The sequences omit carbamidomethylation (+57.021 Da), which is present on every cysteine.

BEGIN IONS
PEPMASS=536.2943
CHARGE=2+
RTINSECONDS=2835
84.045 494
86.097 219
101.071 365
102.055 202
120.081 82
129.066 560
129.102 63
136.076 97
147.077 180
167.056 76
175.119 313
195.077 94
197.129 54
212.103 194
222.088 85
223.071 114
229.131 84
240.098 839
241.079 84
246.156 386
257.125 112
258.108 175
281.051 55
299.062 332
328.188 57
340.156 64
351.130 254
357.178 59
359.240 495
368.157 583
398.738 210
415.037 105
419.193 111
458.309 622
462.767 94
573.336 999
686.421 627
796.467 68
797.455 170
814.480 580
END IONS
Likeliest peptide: EQQLDVIAR
Conf.: near certain, 99%
PTMs: none
Chemical formula: C45H78N14O16
Calculated monoisotopic mass: 1070.5720 Da
Explained intensity: 76%
Cleavages seen: 7 of 8
Annotated peaks:
84.045	imm(E-H2O)
86.097	imm(L/I)
101.071	imm(Q)
102.055	a1
175.119	y1
229.131	y2-NH3
240.098	b2-H2O
241.079	b2-NH3
246.156	y2
257.125	int(QQ)
258.108	b2
328.188	int(LDV)
357.178	int(QLD)
359.240	y3
368.157	b3-H2O
398.738	y7-H2O++
458.309	y4
462.767	y8-H2O++
573.336	y5
686.421	y6
796.467	y7-H2O
797.455	y7-NH3
814.480	y7

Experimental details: The specimen is from Segatella baroniae B14. Experimental condition: strain: B14; material: cells; medium: M2-B. Proteins were cut into peptides with trypsin. Spectra from Q Exactive HF, fragmentation method HCD.